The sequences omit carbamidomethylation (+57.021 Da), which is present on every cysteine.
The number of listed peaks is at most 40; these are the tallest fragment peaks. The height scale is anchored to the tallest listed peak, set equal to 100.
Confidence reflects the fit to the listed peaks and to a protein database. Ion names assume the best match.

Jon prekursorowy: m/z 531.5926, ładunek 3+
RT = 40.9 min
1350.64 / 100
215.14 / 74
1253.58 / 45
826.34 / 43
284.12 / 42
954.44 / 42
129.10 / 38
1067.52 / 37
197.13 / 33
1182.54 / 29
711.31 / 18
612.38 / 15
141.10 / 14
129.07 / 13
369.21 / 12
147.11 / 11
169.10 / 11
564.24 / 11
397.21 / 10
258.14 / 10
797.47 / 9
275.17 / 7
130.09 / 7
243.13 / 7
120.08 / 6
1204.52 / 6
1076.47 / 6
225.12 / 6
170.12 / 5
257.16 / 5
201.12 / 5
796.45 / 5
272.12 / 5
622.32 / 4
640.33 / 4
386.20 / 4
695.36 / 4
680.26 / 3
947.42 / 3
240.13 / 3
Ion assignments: y1 at 147.11, y2 at 275.17, y4 at 564.24, y5 at 711.31, y6 at 826.34, y7 at 954.44, y8 at 1067.52, y9 at 1182.54, y10 at 1253.58, y11 at 1350.64, b2 at 243.13, y1-H2O at 129.10, y1-NH3 at 130.09, y2-H2O at 257.16, y2-NH3 at 258.14, y3-H2O at 386.20, b2-H2O at 225.12, a2 at 215.14, int. PA-CO at 141.10, int. PA at 169.10, int. PAD at 284.12, int. IPAD at 397.21, int. PADIKD at 640.33, F immonium at 120.08
Proposed peptide: EIPADIKDFCEQK
Assignment confidence: firm
PTMs: only the fixed ones
Formula: C69H109N17O24S
Monoisotopic mass: 1591.7552 Da
Precursor error: +0.5 ppm
Bond coverage: 10 of 12
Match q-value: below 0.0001
Residues the ladder does not order: E1-I2, C10-E11

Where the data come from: Species: Sordaria macrospora. Sample conditions: strain: R19027 (wild type); genotype: wild type; genome: PRJNA391581; material: mycelium; time: 7 days; medium: BMM liquid medium; method: trypsin digestion, pH 8. The proteins were cleaved with trypsin.